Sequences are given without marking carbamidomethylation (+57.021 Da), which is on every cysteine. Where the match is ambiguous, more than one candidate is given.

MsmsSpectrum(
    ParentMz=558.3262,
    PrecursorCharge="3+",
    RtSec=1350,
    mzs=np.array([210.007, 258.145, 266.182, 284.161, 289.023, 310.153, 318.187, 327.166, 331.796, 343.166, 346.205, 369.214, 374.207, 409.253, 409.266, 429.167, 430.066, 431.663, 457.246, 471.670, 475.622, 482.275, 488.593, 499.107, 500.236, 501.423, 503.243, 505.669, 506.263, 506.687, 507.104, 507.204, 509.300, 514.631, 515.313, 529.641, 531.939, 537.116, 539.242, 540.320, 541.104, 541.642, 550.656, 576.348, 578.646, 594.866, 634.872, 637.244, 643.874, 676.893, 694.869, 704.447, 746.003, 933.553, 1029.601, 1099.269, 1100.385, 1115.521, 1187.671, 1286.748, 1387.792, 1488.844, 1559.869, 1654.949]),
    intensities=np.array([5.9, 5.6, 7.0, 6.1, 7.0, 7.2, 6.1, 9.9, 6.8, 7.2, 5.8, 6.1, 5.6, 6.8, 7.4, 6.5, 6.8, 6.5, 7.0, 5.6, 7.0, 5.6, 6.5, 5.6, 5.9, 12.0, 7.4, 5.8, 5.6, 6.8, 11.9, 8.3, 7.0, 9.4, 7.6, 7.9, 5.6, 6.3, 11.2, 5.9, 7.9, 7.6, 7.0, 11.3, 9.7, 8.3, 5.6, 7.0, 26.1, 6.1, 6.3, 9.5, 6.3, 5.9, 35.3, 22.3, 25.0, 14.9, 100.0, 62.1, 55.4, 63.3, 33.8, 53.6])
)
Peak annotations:
m/z 258.145: int. VSA
m/z 369.214: b(4)-H2O
m/z 409.266: y(7) 2+
m/z 515.313: y(9) 2+
m/z 576.348: y(5)
m/z 634.872: y(12)-H2O 2+
m/z 643.874: y(12) 2+
m/z 704.447: y(6)
m/z 1029.601: y(9)
m/z 1187.671: y(11)
m/z 1286.748: y(12)
m/z 1387.792: y(13)
m/z 1488.844: y(14)
m/z 1559.869: y(15)
Proposed peptide: LATTVSAPDLKSVRSK (99%)
PTMs: none
Molecular formula: C72H129N21O24
Monoisotopic mass: 1671.9519 Da
Matched intensity: 49%

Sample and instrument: Source organism: Mus musculus. Proteolytic enzyme: trypsin. The instrument was timsTOF Pro.